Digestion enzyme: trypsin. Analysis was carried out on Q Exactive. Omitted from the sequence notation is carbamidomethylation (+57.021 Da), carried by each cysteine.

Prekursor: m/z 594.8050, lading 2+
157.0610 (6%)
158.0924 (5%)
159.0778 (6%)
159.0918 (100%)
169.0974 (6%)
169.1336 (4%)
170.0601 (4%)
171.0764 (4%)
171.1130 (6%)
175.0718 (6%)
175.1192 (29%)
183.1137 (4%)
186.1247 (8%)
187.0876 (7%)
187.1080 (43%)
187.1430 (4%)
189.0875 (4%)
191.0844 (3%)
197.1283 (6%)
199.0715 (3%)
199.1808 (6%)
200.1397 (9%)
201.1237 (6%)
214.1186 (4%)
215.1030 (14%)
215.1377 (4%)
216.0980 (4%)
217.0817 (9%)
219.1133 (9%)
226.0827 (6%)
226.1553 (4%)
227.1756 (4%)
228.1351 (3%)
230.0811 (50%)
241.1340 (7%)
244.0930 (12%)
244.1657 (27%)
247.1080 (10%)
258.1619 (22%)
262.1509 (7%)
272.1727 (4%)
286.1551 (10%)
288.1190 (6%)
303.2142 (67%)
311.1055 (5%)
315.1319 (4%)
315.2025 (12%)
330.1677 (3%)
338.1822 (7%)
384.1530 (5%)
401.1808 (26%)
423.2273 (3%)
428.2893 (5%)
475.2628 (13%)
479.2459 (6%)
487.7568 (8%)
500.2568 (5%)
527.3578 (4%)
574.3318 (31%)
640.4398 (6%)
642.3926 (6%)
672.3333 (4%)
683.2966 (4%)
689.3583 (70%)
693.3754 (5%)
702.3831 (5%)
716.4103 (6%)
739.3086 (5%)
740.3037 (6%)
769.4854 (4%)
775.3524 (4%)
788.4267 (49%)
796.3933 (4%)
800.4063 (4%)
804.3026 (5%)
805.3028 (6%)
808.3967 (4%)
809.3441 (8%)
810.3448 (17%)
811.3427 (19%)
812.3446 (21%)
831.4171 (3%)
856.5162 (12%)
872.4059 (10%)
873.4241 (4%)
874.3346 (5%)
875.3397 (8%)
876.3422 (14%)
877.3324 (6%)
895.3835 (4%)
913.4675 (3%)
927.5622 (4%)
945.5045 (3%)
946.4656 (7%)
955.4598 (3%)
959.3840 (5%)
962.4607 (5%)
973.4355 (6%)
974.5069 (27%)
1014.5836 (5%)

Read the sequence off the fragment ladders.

A neutral mass of 1187.595 Da follows from the precursor at m/z 594.8050 with charge 2+.

y-ion ladder, read starting at the C-terminus, from H2O plus a proton (19.018):
y1 175.1192: +156.1014 = R
y2 303.2142: +128.0950 = K
y4 475.2628: +172.0486 = a gap (could be D + G, in either order)
y5 574.3318: +99.0690 = V
y6 689.3583: +115.0265 = D
y7 788.4267: +99.0684 = V
y8 974.5069: +186.0802 = W
Last y ion to MH+: 214.10 = a gap (could be D + V, in either order)

Reading the b ions from the N-terminus, with a proton (1.007) as the start:
b2 215.1030: +214.0957 = a gap (could be D + V, in either order)
b3 401.1808: +186.0778 = W

Putting the steps together: [214.0957]WVDV[172.0486]KR. This is not a full sequence.

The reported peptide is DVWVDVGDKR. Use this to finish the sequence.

214.0957 Da is DV, whose residues add up to 214.095.
172.0486 Da is GD, whose residues add up to 172.048.
Total: 1187.593 Da calculated, 1187.595 Da from the precursor.

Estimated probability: 0.99
Assigned peaks:
175.12	y_1
303.21	y_2
475.26	y_4
574.33	y_5
689.36	y_6
788.43	y_7
974.51	y_8
487.76	y_8^2
215.10	b_2
401.18	b_3
158.09	y_1-17
672.33	y_6-17
479.25	y_8-17^2
187.11	a_2
258.16	VW-28 internal
286.16	VW internal
159.09	immonium W